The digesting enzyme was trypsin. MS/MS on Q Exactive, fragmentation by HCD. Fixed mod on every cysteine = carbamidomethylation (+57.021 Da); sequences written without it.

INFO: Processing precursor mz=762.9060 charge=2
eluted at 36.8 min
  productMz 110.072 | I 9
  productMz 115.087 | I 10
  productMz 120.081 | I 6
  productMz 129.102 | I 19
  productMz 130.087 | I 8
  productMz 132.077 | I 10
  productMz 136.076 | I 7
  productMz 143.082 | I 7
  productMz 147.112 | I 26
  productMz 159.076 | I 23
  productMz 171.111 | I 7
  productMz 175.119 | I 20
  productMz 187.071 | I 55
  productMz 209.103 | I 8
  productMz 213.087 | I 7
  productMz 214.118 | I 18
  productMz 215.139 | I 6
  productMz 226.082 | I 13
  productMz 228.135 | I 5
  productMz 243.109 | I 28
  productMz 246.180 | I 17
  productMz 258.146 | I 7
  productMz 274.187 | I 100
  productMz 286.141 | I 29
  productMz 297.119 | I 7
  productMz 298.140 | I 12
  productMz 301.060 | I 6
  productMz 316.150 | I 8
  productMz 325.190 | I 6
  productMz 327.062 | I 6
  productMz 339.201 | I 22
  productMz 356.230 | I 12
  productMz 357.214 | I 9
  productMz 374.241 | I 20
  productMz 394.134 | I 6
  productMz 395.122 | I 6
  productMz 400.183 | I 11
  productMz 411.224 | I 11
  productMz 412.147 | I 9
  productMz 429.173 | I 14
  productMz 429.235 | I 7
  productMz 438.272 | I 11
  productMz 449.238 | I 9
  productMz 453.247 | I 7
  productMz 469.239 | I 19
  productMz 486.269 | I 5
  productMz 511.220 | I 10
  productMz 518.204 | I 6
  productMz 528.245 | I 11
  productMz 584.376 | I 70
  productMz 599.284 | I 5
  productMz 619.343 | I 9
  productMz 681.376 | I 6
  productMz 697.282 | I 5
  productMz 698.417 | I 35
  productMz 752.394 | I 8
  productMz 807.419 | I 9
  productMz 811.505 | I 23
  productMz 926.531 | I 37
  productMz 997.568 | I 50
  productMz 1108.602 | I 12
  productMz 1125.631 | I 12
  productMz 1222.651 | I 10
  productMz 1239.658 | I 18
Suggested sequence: DAVNQADINPIQVK
Posterior probability: 0.99
Chemical formula: C65H109N19O23 | Theoretical neutral mass: 1523.7944 Da | Precursor mass error: +2.0 ppm | Explained intensity: 64% | Backbone bonds with an ion: 11 of 13
Explained peaks:
129.102  y1-H2O
130.087  y1-NH3
147.112  y1
159.076  a2
171.111  int(AV)
187.071  b2
214.118  int(VN)
228.135  int(IN)
243.109  int(NQ)
246.180  y2
258.146  a3
286.141  b3
339.201  int(PIQ)
356.230  y3-H2O
357.214  y3-NH3
374.241  y3
400.183  b4
429.173  int(NQAD)
438.272  int(INPI)
453.247  int(NPIQ)
511.220  b5-NH3
528.245  b5
584.376  y5
599.284  b6
697.282  b7-NH3
698.417  y6
811.505  y7
926.531  y8
997.568  y9
1108.602  y10-NH3
1125.631  y10
1222.651  y11-NH3
1239.658  y11